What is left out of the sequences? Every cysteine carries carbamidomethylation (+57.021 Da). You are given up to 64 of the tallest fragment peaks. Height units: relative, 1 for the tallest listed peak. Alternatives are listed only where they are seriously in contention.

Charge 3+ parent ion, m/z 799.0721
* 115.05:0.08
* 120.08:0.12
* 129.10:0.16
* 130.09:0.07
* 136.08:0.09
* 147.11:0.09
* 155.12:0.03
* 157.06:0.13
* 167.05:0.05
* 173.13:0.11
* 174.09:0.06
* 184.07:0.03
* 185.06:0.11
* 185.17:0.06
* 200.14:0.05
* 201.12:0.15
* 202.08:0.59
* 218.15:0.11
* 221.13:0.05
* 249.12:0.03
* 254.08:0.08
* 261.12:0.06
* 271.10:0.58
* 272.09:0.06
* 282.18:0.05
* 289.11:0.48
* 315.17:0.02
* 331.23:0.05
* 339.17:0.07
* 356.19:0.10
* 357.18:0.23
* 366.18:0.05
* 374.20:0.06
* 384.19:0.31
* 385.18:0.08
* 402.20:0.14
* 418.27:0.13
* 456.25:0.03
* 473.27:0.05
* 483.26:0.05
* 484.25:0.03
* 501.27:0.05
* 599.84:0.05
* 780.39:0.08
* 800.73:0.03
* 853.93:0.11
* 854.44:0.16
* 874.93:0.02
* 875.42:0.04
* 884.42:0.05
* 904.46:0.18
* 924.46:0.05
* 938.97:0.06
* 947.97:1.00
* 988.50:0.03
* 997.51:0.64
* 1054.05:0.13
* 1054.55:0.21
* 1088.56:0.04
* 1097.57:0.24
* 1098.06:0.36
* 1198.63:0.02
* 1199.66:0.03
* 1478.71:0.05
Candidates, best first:
* SNSLVSTFTMEKRGFYESLAK, probability 99%
Formula: C106H167N27O34S
Matched intensity: 83%
Backbone bonds with an ion: 11 of 20
Precursor neutral mass: 2394.194 Da
Residues the ladder does not order: S1-N2, F8-E11, K12-E17
Assigned peaks:
| m/z | ion |
|---|---|
| 120.08 | imm F |
| 129.10 | y1-H2O |
| 130.09 | y1-NH3 |
| 136.08 | imm Y |
| 147.11 | y1 |
| 174.09 | a2 |
| 184.07 | b2-H2O |
| 185.06 | b2-NH3 |
| 200.14 | y2-H2O |
| 201.12 | y2-NH3 |
| 202.08 | b2 |
| 218.15 | y2 |
| 221.13 | int. TF-CO |
| 249.12 | int. TF |
| 261.12 | a3 |
| 271.10 | b3-H2O |
| 272.09 | b3-NH3 |
| 289.11 | b3 |
| 315.17 | int. NSL |
| 331.23 | y3 |
| 374.20 | a4 |
| 384.19 | b4-H2O |
| 385.18 | b4-NH3 |
| 402.20 | b4 |
| 418.27 | y4 |
| 473.27 | a5 |
| 483.26 | b5-H2O |
| 484.25 | b5-NH3 |
| 501.27 | b5 |
| 599.84 | y10^2+ |
| 853.93 | y14^2+ |
| 854.44 | y14^2+ 13C |
| 904.46 | y15^2+ |
| 938.97 | y16-H2O^2+ |
| 947.97 | y16^2+ |
| 988.50 | y17-H2O^2+ |
| 997.51 | y17^2+ |
| 1054.05 | y18^2+ |
| 1054.55 | y18^2+ 13C |
| 1088.56 | y19-H2O^2+ |
| 1097.57 | y19^2+ |
| 1098.06 | y19^2+ 13C |

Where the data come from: The sample is from Homo sapiens. Digest: trypsin. The fragments were produced by HCD.